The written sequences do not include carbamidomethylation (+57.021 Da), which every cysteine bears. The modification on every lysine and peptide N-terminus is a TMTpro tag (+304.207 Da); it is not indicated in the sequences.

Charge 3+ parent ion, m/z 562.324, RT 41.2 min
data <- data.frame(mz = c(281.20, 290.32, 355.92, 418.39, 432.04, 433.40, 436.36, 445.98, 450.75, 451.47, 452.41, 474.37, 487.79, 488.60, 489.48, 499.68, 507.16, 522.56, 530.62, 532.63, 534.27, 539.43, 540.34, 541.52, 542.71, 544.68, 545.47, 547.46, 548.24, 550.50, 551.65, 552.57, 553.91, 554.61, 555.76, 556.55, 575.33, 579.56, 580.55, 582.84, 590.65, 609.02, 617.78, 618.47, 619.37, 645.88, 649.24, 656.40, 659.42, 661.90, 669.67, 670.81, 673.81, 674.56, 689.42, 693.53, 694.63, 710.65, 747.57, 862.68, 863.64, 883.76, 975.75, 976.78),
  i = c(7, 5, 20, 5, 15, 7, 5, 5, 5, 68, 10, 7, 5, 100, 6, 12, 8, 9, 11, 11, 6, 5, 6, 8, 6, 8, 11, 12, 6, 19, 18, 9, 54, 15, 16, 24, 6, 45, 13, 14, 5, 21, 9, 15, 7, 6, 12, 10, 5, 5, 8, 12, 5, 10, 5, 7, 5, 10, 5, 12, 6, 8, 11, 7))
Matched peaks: 488.60 b(6)^2 | 451.47 y(1) | 553.91 b(7)^2 | 579.56 y(2) | 556.55 precursor-18^3 | 609.02 b(8)-18^2 | 355.92 y(3)^2 | 432.04 b(5)^2 | 580.55 y(2) iso1 | 862.68 b(5) | 532.63 b(2) | 975.75 b(6) | 452.41 y(1) iso1 | 710.65 y(3) | 433.40 b(1) | 693.53 y(3)-17 | 976.78 b(6) iso1 | 863.64 b(5) iso1 | 747.57 b(4)
Candidates:
  QVSQDLMQK, very high
PTMs: only the fixed ones
Elemental formula: C60[13C]14H127N15[15N]4O22S
Monoisotopic mass: 1683.9475 Da
Matched intensity: 54%
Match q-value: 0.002
From protein: FAST kinase domain-containing protein 5, mitochondrial (FASTKD5, Q7L8L6)
Precursor neutral mass: 1683.950 Da
Order taken from the database: S3-Q4

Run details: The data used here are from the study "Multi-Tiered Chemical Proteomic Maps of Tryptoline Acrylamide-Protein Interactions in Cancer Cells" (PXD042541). Sample organism: Homo sapiens. The sample: strain: Ramos; material: cells. Digest: trypsin. The spectra were recorded with CID fragmentation. Fragment m/z values are accurate only to about 0.5.